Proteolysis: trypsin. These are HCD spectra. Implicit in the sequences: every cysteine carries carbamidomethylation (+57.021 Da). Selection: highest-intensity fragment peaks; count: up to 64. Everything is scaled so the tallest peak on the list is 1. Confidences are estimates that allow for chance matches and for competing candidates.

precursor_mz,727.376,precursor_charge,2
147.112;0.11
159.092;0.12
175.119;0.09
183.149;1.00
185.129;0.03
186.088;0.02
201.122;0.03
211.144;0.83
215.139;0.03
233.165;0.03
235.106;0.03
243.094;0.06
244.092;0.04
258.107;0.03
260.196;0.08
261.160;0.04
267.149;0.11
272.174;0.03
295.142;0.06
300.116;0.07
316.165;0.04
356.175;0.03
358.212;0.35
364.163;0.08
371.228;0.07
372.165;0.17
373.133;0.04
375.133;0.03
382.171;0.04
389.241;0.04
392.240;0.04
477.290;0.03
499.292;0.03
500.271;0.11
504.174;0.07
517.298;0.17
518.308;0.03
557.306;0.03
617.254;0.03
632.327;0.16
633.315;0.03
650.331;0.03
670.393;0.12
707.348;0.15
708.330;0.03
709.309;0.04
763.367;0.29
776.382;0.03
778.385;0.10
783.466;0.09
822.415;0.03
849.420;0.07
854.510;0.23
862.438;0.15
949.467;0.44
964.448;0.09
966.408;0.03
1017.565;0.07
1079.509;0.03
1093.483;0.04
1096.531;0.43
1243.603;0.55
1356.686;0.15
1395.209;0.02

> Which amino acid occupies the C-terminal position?
Lysine [K].

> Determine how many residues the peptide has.
12 residues long.

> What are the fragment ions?
147.112 is y1, 260.196 is y2, 389.241 is y3, 517.298 is y4, 632.327 is y5, 763.367 is y6, 862.438 is y7, 949.467 is y8, 1096.531 is y9, 1243.603 is y10, 1356.686 is y11, 211.144 is b2, 358.212 is b3, 822.415 is b7, 371.228 is y3-H2O, 499.292 is y4-H2O, 500.271 is y4-NH3, 1079.509 is y9-NH3, 183.149 is a2, 233.165 is int(LF-CO), 235.106 is int(FS), 244.092 is int(DQ), 258.107 is int(QE), 261.160 is int(LF), 267.149 is int(FF-CO), 295.142 is int(FF), 373.133 is int(DQE), 375.133 is int(MDQ), 504.174 is int(MDQE)

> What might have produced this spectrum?
1) PLFFSVMDQELK (0.99)

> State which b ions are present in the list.
b2, b3 and b7.

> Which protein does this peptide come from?
Uncharacterized protein (Bd0498, Q6MQH0, Bdellovibrio bacteriovorus), residues 53 to 64.

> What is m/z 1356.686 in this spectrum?
m/z 1356.686: y11, the last 11 residues (LFFSVMDQELK), charge 1+.

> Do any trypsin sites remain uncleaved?
Missed cleavages: none.